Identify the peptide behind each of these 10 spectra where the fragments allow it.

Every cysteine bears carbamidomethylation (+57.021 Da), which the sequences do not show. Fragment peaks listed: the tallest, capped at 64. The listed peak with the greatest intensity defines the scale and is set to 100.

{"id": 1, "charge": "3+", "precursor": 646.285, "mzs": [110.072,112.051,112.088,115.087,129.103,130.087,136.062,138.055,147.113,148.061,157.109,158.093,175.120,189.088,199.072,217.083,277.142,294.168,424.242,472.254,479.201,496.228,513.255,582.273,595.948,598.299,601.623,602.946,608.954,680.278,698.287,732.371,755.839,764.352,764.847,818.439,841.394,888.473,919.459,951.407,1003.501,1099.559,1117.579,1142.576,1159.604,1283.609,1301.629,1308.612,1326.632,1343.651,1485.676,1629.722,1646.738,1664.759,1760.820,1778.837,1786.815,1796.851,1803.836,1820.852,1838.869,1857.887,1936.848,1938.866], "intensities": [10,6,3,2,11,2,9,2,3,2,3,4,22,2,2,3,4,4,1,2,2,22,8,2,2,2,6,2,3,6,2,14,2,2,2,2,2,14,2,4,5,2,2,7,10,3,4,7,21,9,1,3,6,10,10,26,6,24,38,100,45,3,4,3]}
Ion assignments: 175.120 -> y1+ +R | 472.254 -> y4+ +PAE | 732.371 -> y6+ +PY | 888.473 -> y7+ +R | 1003.501 -> y8+ +D | 1159.604 -> y9+ +R | 294.168 -> b2+ +HR | 496.228 -> b4+ +SD | 157.109 -> y1-H2O+ | 158.093 -> y1-NH3+ | 1142.576 -> y9-NH3+ | 1343.651 -> y11-H3PO4+ | 277.142 -> b2-NH3+ | 479.201 -> b4-NH3+ | 680.278 -> b6-H3PO4+ | 951.407 -> b8-H3PO4+ | 1664.759 -> b14-H3PO4+ | 1936.848 -> p+ | 110.072 -> H immonium | 112.088 -> R-NH3 immonium
Best candidate: HRSDS[Phospho]DRDRPYPAER
Est. probability: 98%
Next best: none found
Molecular formula: C75H118N29O30P
Calculated monoisotopic mass: 1935.8337 Da
Intensity explained: 29%

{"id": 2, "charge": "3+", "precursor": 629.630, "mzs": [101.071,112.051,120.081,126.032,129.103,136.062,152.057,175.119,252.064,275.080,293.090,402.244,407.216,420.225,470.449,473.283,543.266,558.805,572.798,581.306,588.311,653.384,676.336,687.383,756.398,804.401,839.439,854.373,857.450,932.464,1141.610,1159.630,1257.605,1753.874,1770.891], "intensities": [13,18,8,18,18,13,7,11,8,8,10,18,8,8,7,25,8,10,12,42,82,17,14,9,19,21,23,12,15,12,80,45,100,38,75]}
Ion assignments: 175.119 -> y1+ +R | 402.244 -> y4+ +GAV | 473.283 -> y5+ +A | 588.311 -> y6+ +D | 687.383 -> y7+ +V | 854.373 -> y8+ +S[Phospho] | 676.336 -> b6+ | 804.401 -> b7+ +Q | 932.464 -> b8+ +Q | 756.398 -> y8-H3PO4+ | 857.450 -> y9-H3PO4+ | 120.081 -> b2-H2O++ | 101.071 -> Q immonium
Best candidate: KQANFSQQTS[Phospho]VDAGAVR
Est. probability: 98%
Next best: none found
Molecular formula: C75H124N25O30P
Calculated monoisotopic mass: 1885.8684 Da
Intensity explained: 31%
From protein: EF-hand domain-containing protein (A0A913WUP8)

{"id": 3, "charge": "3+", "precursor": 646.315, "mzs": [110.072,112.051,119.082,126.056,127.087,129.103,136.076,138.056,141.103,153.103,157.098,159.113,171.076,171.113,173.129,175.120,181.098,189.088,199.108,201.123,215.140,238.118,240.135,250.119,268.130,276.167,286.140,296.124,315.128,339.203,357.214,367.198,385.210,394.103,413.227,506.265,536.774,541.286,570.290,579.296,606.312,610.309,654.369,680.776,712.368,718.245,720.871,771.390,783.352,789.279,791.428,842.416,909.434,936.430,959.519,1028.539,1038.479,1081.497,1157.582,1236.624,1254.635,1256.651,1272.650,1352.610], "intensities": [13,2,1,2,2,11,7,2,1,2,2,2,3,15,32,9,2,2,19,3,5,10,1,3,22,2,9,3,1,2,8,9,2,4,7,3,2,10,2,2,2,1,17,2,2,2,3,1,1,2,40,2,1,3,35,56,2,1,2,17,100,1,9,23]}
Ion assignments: 175.120 -> y1+ +R | 276.167 -> y2+ +T | 413.227 -> y3+ +H | 541.286 -> y4+ +Q | 654.369 -> y5+ +L | 791.428 -> y6+ +H | 959.519 -> y8+ +PA | 1352.610 -> y11+ +PES[Phospho] | 201.123 -> b2+ +SL | 1028.539 -> y9-H3PO4+ | 1157.582 -> y10-H3PO4+ | 579.296 -> y10-H3PO4++ | 1254.635 -> y11-H3PO4+ | 720.871 -> y13-H3PO4++ | 771.390 -> y14-H3PO4++ | 173.129 -> a2+ | 171.076 -> internal TS-H2O | 171.113 -> internal PT-CO | 181.098 -> internal PT-H2O | 189.088 -> internal TS | 199.108 -> internal PT | 268.130 -> internal PTS-H2O | 286.140 -> internal PTS | 385.210 -> internal PTSV | 394.103 -> internal PES[Phospho] | 110.072 -> H immonium
Best candidate: SLPTSVPES[Phospho]PAHLQHTR
Est. probability: 99%
Next best: none found
Molecular formula: C80H130N25O29P
Calculated monoisotopic mass: 1935.9204 Da
Intensity explained: 77%
From protein: HTH La-type RNA-binding domain-containing protein (A0A913XTX8)

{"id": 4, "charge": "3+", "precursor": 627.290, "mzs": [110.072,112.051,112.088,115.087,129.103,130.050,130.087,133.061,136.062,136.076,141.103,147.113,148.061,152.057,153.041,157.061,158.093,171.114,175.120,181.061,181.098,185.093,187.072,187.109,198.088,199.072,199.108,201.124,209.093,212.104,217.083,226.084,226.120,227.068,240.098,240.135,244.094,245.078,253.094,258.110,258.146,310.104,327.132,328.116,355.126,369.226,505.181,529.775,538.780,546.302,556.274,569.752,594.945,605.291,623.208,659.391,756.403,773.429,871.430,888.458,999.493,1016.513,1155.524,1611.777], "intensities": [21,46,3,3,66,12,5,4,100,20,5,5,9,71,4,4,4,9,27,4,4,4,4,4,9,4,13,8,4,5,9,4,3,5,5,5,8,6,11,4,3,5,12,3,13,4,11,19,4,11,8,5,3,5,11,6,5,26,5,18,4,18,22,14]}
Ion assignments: 147.113 -> y1+ +K | 546.302 -> y4+ +NRE | 659.391 -> y5+ +L | 773.429 -> y6+ +N | 888.458 -> y7+ +D | 1016.513 -> y8+ +Q | 199.108 -> b2+ +TP | 623.208 -> b5+ +S[Phospho]QE | 129.103 -> y1-H2O+ | 130.087 -> y1-NH3+ | 258.146 -> y2-H2O+ | 756.403 -> y6-NH3+ | 871.430 -> y7-NH3+ | 999.493 -> y8-NH3+ | 181.098 -> b2-H2O+ | 171.114 -> a2+ | 112.088 -> R-NH3 immonium
Best candidate: TPS[Phospho]QELQQDNLNREK
Est. probability: 55%
Next best: T[Phospho]PSQELQQDNLNREK (40%)
These differ only in where the modification sits.

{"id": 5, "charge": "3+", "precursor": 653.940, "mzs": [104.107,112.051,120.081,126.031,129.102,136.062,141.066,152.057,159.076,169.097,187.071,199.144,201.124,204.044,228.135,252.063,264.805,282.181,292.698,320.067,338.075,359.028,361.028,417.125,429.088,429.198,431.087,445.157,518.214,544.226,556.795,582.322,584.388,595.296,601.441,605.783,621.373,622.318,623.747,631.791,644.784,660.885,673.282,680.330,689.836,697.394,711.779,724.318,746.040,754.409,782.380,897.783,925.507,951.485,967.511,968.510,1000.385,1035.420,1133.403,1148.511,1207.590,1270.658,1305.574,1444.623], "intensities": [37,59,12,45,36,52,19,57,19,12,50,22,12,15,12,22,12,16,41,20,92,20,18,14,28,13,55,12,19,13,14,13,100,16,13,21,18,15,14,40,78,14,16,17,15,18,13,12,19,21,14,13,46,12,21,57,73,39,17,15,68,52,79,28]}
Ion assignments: 1133.403 -> y10+ | 623.747 -> y11++ +I | 673.282 -> y12++ +V | 1444.623 -> y13+ +V | 187.071 -> b2+ +AD | 417.125 -> b4+ +DD | 129.102 -> y1-H2O+ | 1035.420 -> y10-H3PO4+ | 518.214 -> y10-H3PO4++ | 1148.511 -> y11-H3PO4+ | 159.076 -> a2+
Best candidate: ADDDVVVISSDDDS[Phospho]DKGK
Est. probability: 50%
Next best: ADDDVVVISS[Phospho]DDDSDKGK (25%); ADDDVVVIS[Phospho]SDDDSDKGK (15%)
These differ only in where the modification sits.
From protein: Transcriptional repressor p66 coiled-coil MBD2-interaction domain-containing protein (A0A913XME0)

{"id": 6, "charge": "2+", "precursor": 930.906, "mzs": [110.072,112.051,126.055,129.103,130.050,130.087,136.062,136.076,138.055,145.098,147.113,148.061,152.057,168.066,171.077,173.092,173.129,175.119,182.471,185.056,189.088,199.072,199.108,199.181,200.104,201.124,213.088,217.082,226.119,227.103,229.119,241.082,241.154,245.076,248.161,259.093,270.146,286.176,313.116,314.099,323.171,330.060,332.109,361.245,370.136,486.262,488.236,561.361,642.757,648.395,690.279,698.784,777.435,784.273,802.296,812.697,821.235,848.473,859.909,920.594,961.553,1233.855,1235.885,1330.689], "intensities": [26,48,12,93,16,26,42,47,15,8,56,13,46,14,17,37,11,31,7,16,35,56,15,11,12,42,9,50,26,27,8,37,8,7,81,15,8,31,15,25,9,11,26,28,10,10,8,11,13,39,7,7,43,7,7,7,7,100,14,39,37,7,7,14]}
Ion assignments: 147.113 -> y1+ +K | 248.161 -> y2+ +T | 361.245 -> y3+ +I | 561.361 -> y5+ +SL | 648.395 -> y6+ +S | 777.435 -> y7+ +E | 848.473 -> y8+ +A | 961.553 -> y9+ +L | 217.082 -> b2+ +DT | 332.109 -> b3+ +D | 129.103 -> y1-H2O+ | 130.087 -> y1-NH3+ | 1330.689 -> y13-H3PO4+ | 199.072 -> b2-H2O+ | 314.099 -> b3-H2O+ | 189.088 -> a2+ | 173.129 -> internal SL-CO | 201.124 -> internal SL
Best candidate: DTDTGS[Phospho]DQLAESSLITK
Est. probability: 95%
Next best: DTDT[Phospho]GSDQLAESSLITK (5%)
These differ only in where the modification sits.
Molecular formula: C72H122N19O36P
Calculated monoisotopic mass: 1859.8037 Da
Intensity explained: 49%
From protein: RNA helicase (A0A913Y436)

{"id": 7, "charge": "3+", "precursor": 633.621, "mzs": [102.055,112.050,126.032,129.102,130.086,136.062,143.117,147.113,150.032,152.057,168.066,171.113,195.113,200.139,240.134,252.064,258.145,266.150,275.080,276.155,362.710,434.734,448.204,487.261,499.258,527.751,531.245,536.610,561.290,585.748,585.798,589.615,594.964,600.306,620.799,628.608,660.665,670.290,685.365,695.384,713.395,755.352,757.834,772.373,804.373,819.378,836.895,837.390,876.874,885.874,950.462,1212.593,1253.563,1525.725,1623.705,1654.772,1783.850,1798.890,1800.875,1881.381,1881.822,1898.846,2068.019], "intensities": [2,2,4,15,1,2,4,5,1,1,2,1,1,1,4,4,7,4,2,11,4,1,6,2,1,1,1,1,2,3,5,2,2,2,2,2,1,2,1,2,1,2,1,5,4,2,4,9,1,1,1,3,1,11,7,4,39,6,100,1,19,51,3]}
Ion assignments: 147.113 -> y1+ +K | 276.155 -> y2+ +E | 448.204 -> y4+ +GD | 561.290 -> y5+ +I | 804.373 -> y7+ +NE | 885.874 -> y15++ | 258.145 -> b2+ +KE | 1623.705 -> b14+ | 876.874 -> b15++ +E | 129.102 -> y1-H2O+ | 130.086 -> y1-NH3+ | 772.373 -> y14-H3PO4++ | 836.895 -> y15-H3PO4++ | 240.134 -> b2-H2O+ | 362.710 -> b6-H3PO4++ | 434.734 -> b8-H3PO4++ | 499.258 -> b9-H3PO4++ | 620.799 -> b11-H3PO4++ | 1525.725 -> b14-H3PO4+ | 1654.772 -> b15-H3PO4+ | 1898.846 -> p+ | 102.055 -> E immonium
Best candidate: KEQRIS[Phospho]SGENEIGDEK
Est. probability: 85%
Next best: KEQRISS[Phospho]GENEIGDEK (15%)
These differ only in where the modification sits.
Molecular formula: C73H124N23O34P
Calculated monoisotopic mass: 1897.8419 Da
Intensity explained: 38%
From protein: Uncharacterized protein (A0A913Y7U2)

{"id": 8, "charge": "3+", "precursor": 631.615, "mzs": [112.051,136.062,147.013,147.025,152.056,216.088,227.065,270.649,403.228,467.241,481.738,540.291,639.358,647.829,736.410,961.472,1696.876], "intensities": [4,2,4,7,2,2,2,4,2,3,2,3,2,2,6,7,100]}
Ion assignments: 403.228 -> y3+ +LDR | 540.291 -> y4+ +H | 270.649 -> y4++ | 639.358 -> y5+ +V | 736.410 -> y6+ +P | 227.065 -> b2-H3PO4+
Best candidate: [Acetyl]-S[Phospho]DIERPVS[Phospho]APVHLDR
Est. probability: 90%
Next best: none found
Molecular formula: C74H123N23O31P2
Calculated monoisotopic mass: 1891.8231 Da
Intensity explained: 13%
From protein: LRP2-binding protein (A0A913WXH7)

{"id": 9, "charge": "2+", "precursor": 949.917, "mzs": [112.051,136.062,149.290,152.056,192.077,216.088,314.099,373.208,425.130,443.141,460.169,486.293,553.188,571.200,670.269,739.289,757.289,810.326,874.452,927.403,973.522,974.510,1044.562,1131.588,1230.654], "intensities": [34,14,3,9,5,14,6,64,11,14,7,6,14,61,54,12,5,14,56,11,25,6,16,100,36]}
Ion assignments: 373.208 -> y3+ +PEK | 486.293 -> y4+ +L | 874.452 -> y8+ | 973.522 -> y9+ +V | 1044.562 -> y10+ +A | 1131.588 -> y11+ +S | 1230.654 -> y12+ +V | 314.099 -> b3-H3PO4+ | 443.141 -> b4-H3PO4+ | 571.200 -> b5-H3PO4+ | 670.269 -> b6-H3PO4+ | 927.403 -> b9-H3PO4+ | 460.169 -> internal DSEQ | 974.510 -> y9+ M+1
Best candidate: [Acetyl]-S[Phospho]DSEQVSAVGETTLPEK
Est. probability: 65%
Next best: [Acetyl]-SDS[Phospho]EQVSAVGETTLPEK (35%)
These differ only in where the modification sits.
From protein: Suppressor of G2 allele of SKP1 (A0A913WP97)

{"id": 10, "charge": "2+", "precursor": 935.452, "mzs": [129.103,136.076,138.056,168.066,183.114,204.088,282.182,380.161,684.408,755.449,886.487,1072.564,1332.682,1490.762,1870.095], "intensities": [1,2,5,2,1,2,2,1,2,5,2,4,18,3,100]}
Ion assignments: 684.408 -> y6+ | 755.449 -> y7+ +A | 886.487 -> y8+ +M | 1072.564 -> y9+ +W | 1332.682 -> y11+ +PY | 1490.762 -> y13+ +GT | 380.161 -> b3+ +S[Phospho]LV | 183.114 -> b2-H3PO4+ | 282.182 -> b3-H3PO4+ | 136.076 -> Y immonium
Best candidate: S[Phospho]LVGTPYWMAPEVIAR
Est. probability: 90%
Next best: none found
Molecular formula: C83H129N20O25PS
Calculated monoisotopic mass: 1868.8896 Da
Intensity explained: 27%
From protein: non-specific serine/threonine protein kinase (A0A913Y804)

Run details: The sample material stems from Exaiptasia diaphana. Urea lysis, FASP trypsin/Lys-C digestion, high pH reversed-phase fractionation, TiO2 phosphopeptide enrichment, nanoLC on C18 with Q Exactive HF (DDA) or Orbitrap Fusion Lumos (DIA). Protease used: trypsin. The software merged each recognised isotope cluster into one peak at charge 1.